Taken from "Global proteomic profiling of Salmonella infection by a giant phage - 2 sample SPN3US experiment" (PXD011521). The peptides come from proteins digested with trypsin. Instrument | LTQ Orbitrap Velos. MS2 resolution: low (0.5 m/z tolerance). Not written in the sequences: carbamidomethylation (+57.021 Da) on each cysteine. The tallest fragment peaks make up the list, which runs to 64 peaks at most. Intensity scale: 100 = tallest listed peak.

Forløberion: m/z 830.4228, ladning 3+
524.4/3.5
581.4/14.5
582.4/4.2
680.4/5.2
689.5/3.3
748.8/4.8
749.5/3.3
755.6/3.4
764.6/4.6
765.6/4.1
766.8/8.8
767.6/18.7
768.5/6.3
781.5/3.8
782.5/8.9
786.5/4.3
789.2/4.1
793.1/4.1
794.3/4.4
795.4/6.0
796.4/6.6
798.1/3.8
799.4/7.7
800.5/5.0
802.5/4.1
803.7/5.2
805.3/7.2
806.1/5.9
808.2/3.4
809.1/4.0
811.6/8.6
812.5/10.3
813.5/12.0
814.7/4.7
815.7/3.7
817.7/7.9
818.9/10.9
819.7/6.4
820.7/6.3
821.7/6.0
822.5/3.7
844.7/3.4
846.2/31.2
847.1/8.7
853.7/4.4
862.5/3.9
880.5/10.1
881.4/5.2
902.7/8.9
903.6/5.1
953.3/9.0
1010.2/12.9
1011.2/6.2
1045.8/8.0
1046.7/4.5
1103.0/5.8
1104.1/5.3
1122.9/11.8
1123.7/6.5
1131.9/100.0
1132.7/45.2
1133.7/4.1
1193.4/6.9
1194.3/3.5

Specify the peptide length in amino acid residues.
Its length is 24 residues.

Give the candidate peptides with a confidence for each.
NIGDANTIGTRPDNGLLSVGVSYR
Confidence: 99%

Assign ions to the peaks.
524.4 -> y4; 581.4 -> y5; 582.4 -> y5 M+1; 766.8 -> y14++; 767.6 -> y7; 768.5 -> y7 M+1; 782.5 -> b8-NH3; 799.4 -> b8; 800.5 -> b8 M+1; 817.7 -> y15++; 846.2 -> y16++; 880.5 -> y8; 881.4 -> y8 M+1; 902.7 -> y17++; 953.3 -> y18++; 1010.2 -> y19++; 1045.8 -> y20++; 1131.9 -> y22++

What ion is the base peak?
m/z 1131.9 corresponds to y22++, i.e. the last 22 residues (GDANTIGTRPDNGLLSVGVSYR), charge 2+.

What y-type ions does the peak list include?
y4, y5, y7, y8, y14, y15, y16, y17, y18, y19, y20 and y22.

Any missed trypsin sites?
There are none.

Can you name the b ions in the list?
b8.